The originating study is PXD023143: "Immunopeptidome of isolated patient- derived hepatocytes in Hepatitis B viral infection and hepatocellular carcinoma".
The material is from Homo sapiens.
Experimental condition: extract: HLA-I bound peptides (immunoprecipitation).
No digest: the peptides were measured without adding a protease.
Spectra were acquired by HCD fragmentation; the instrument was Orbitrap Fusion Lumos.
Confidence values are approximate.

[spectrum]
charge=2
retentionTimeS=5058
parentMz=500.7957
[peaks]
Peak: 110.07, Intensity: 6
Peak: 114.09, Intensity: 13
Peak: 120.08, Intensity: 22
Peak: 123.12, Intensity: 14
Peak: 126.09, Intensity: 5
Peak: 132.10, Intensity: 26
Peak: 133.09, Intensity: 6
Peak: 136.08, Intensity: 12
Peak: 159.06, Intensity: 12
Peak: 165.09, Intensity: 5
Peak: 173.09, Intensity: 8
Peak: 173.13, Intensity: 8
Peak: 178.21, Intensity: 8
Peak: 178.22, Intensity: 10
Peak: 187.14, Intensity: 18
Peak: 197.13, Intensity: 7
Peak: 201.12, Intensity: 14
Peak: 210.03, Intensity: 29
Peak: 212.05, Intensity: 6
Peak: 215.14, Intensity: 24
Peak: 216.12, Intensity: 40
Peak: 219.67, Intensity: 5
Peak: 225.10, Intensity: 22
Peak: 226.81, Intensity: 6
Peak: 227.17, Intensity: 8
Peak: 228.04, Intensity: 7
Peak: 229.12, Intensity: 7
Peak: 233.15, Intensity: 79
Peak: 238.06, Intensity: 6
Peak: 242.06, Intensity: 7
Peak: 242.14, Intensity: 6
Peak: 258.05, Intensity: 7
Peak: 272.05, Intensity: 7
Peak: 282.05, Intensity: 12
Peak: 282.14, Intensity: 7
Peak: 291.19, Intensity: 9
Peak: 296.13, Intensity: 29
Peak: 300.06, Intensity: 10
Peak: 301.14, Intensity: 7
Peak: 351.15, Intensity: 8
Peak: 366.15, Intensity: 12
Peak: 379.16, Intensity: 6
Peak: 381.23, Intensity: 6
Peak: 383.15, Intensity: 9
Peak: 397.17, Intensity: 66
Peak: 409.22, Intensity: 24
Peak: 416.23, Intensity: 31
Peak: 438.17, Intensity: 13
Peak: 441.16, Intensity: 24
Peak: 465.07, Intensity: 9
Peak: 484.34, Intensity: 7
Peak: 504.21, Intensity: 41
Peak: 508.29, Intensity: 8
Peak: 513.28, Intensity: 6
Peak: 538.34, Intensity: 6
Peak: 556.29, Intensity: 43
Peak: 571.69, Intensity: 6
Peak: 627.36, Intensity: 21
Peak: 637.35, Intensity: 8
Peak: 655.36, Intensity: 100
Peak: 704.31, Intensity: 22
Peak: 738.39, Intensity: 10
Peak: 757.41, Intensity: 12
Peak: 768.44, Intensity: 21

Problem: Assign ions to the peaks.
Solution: {"y1 +I": 132.10, "y2 +T": 233.15, "b2 +SH": 225.10, "b3 +A": 296.13, "b4 +I": 409.22, "b5 +F": 556.29, "b6 +V": 655.36, "b7 +I": 768.44, "y1-H2O": 114.09, "y2-H2O": 215.14, "b6-H2O": 637.35, "a4": 381.23, "a6": 627.36, "imm(H)": 110.07, "imm(F)": 120.08}

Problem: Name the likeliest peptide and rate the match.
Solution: SHAIFVITI
Est. probability: 99%

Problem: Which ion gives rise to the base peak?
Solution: Ion b6 is the peak at m/z 655.36: the first 6 residues (SHAIFV), charge 1+.

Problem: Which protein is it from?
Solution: Kinesin-like protein KIF3B (KIF3B, O15066), residues 215 to 223.